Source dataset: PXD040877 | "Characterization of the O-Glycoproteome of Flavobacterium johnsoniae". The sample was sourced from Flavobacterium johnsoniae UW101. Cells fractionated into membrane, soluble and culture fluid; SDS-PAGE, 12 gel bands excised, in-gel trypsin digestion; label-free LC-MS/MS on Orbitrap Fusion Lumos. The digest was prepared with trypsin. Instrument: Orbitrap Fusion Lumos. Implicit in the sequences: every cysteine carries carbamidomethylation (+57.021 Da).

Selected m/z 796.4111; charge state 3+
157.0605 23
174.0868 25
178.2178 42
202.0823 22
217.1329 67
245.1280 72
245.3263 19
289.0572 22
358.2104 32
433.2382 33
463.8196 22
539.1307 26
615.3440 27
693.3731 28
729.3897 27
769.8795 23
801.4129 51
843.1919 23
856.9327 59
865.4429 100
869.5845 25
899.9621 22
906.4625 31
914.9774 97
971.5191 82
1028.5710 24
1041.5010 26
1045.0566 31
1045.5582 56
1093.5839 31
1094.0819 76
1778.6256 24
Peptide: NSPFLVQTDNSRPQEIKNTAK (0.90)
Chemical formula: C102H167N31O35; Theoretical neutral mass: 2386.2241 Da; Precursor mass error: -5.3 ppm; Organism: Flavobacterium johnsoniae; Precursor neutral mass: 2386.211 Da; Order not shown by the fragments: N1-S2, T8-D9, N10-R12, P13-K17, N18-K21
Labelled peaks: y4 (433.2382), y9 (1028.5710), y12++ (693.3731), y14++ (801.4129), y15++ (865.4429), y16++ (914.9774), y17++ (971.5191), y18++ (1045.0566), y19++ (1093.5839), y19+++ (729.3897), b2 (202.0823), y15-NH3++ (856.9327), y16-NH3++ (906.4625), a2 (174.0868), internal PF-CO (217.1329), internal PF (245.1280), internal PFL (358.2104), y18++ 13C (1045.5582), y19++ 13C (1094.0819)